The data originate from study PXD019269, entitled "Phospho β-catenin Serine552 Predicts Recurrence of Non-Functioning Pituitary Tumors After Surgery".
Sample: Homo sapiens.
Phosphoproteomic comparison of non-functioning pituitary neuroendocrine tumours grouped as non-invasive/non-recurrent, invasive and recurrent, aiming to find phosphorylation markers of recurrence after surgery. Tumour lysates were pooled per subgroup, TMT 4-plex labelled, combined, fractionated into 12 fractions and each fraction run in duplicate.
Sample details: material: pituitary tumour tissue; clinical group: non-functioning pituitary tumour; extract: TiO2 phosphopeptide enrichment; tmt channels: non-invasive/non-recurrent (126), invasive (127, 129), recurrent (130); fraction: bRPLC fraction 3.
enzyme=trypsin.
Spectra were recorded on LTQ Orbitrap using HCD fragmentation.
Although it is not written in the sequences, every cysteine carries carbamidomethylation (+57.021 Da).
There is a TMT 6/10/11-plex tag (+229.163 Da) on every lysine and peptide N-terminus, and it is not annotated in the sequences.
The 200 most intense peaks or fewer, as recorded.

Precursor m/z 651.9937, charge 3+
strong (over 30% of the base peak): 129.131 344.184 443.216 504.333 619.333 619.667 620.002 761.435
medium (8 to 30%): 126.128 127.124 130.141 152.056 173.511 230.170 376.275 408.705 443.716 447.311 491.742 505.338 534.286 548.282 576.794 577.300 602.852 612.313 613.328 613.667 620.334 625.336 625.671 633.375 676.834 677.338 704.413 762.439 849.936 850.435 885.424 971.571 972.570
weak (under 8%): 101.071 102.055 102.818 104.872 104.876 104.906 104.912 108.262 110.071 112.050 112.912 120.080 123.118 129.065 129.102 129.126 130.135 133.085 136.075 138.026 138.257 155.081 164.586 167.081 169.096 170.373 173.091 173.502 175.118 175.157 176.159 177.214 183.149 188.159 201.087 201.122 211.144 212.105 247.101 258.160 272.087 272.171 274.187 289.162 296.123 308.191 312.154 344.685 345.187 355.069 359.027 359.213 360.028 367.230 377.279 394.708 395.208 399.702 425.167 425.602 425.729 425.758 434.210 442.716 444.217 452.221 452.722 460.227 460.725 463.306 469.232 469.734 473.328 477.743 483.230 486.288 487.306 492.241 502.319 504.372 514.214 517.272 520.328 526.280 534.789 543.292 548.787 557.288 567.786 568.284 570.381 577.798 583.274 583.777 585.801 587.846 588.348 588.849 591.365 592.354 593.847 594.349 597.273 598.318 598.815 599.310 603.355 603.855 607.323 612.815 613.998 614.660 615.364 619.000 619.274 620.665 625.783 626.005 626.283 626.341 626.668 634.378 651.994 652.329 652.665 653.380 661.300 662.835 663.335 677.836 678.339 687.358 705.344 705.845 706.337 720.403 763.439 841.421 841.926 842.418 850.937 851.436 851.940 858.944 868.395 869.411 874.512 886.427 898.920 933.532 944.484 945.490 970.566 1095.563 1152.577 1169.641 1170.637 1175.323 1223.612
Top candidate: ERGDES[Phospho]PLGAEGAK, probability 99%
Modifications: phosphorylation on S6
Elemental formula: C73[13C]8H135N20[15N]2O31P
Monoisotopic mass: 1952.9610 Da
Precursor error: -0.9 ppm
Bonds covered: 12 of 13
Protein: Paralemmin-3 (PALM3, A6NDB9)
Organism: Homo sapiens
Measured neutral mass: 1952.959 Da
Identified fragments: 101.07 GA-CO internal, 102.06 E immonium, 126.13 reporter ion, 127.12 reporter ion, 129.07 GA internal, 129.13 reporter ion, 129.13 reporter ion, 130.14 reporter ion, 130.14 reporter ion, 173.09 AE-CO internal, 183.15 PL-CO internal, 201.09 AE internal, 211.14 PL internal, 230.17 tag ion, 258.16 b2++, 344.18 b4++, 344.69 b4++ iso1, 345.19 b4++ iso2, 359.21 b1, 376.28 y1, 377.28 y1 iso1, 399.70 b5-H2O++, 408.71 b5++, 443.22 b6-H3PO4++, 443.72 b6-H3PO4++ iso1, 444.22 b6-H3PO4++ iso2, 447.31 y2, 486.29 y8++, 487.31 y3-NH3, 491.74 b7-H3PO4++, 492.24 b7-H3PO4++ iso1, 504.33 y3, 505.34 y3 iso1, 548.28 b8-H3PO4++, 548.79 b8-H3PO4++ iso1, 576.79 b9-H3PO4++, 577.30 b9-H3PO4++ iso1, 577.80 b9-H3PO4++ iso2, 597.27 b8++, 612.31 b10-H3PO4++, 612.82 b10-H3PO4++ iso1, 615.36 y4-H2O, 619.33 precursor-H3PO4+++, 619.67 precursor-H3PO4+++ iso1, 620.00 precursor-H3PO4+++ iso2, 620.33 precursor-H3PO4+++ iso3, 625.78 b9++, 626.28 b9++ iso1, 633.38 y4, 634.38 y4 iso1, 651.99 precursor+++, 652.33 precursor+++ iso1, 652.67 precursor+++ iso2, 661.30 b10++, 676.83 b11-H3PO4++, 677.34 b11-H3PO4++ iso1, 677.84 b11-H3PO4++ iso2, 678.34 b11-H3PO4++ iso3, 687.36 b4, 704.41 y5, 705.34 b12-H3PO4++, 705.85 b12-H3PO4++ iso1, 761.44 y6, 762.44 y6 iso1, 763.44 y6 iso2, 874.51 y7, 885.42 b6-H3PO4, 886.43 b6-H3PO4 iso1, 971.57 y8, 972.57 y8 iso1, 1095.56 b8-H3PO4, 1152.58 b9-H3PO4, 1169.64 y10-H3PO4, 1170.64 y10-H3PO4 iso1, 1223.61 b10-H3PO4